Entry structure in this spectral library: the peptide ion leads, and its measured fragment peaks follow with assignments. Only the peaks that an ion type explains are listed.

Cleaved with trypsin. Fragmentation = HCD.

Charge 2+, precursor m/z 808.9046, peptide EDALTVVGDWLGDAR
[102.055,4][a_1] [157.134,6][int AL-CO]
[159.092,4][imm W] [173.129,6][int TV-CO]
[175.119,10][y_1] [183.113,4][int TV-H2O]
[185.129,5][int AL] [187.072,3][int DA]
[197.128,5][int LT-H2O] [201.124,7][int TV]
[215.139,5][int LT] [217.082,3][a_2]
[227.066,8][b_2-H2O] [245.077,26][b_2]
[246.156,54][y_2] [268.166,6][int ALT-H2O]
[286.176,5][int ALT] [298.104,13][b_3-H2O]
[300.155,4][int DAL] [316.114,39][b_3]
[401.204,5][a_4] [411.188,3][b_4-H2O]
[418.205,7][y_4] [429.199,6][b_4]
[512.235,22][b_5-H2O] [530.246,4][b_5]
[531.290,6][y_5] [611.305,12][b_6-H2O]
[629.311,4][b_6] [717.368,48][y_6]
[832.397,12][y_7] [889.416,85][y_8]
[988.485,100][y_9] [1087.554,47][y_10]
[1170.594,3][y_11-H2O] [1188.601,71][y_11]
[1301.683,10][y_12]
ID confidence: near certain, 99%

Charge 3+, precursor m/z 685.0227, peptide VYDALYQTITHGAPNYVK
[101.071,3][imm Q] [110.071,4][imm H]
[129.102,6][y_1-H2O] [130.086,7][y_1-NH3]
[136.076,100][imm Y] [147.113,13][y_1]
[157.134,4][int AL-CO] [159.077,2][int DA-CO]
[185.129,2][int AL] [187.072,7][int DA]
[212.103,6][int PN] [235.144,52][a_2]
[246.181,7][y_2] [251.103,2][int YD-CO]
[263.139,10][b_2] [279.098,10][int YD]
[292.129,8][int YQ] [300.155,16][int DAL]
[350.135,13][int YDA] [375.167,9][int PNY]
[378.166,14][b_3] [393.177,4][int YQT]
[405.213,2][int LYQ] [409.245,3][y_3]
[443.232,3][y_8++] [449.203,3][b_4]
[463.219,6][int YDAL] [474.233,2][int PNYV]
[493.756,3][y_9++] [600.823,3][y_11++]
[620.341,18][y_5] [655.846,2][y_12-H2O++]
[656.344,4][y_12-NH3++] [664.852,4][y_12++]
[691.379,4][y_6] [746.384,12][y_13++]
[748.399,15][y_7] [802.925,4][y_14++]
[838.444,3][y_15++] [885.458,12][y_8]
[895.958,5][y_16++] [977.494,2][y_17++]
[986.506,19][y_9] [1099.589,7][y_10]
[1200.638,13][y_11] [1311.671,4][y_12-NH3]
[1328.693,5][y_12] [1491.757,4][y_13]
ID confidence: near certain, 99%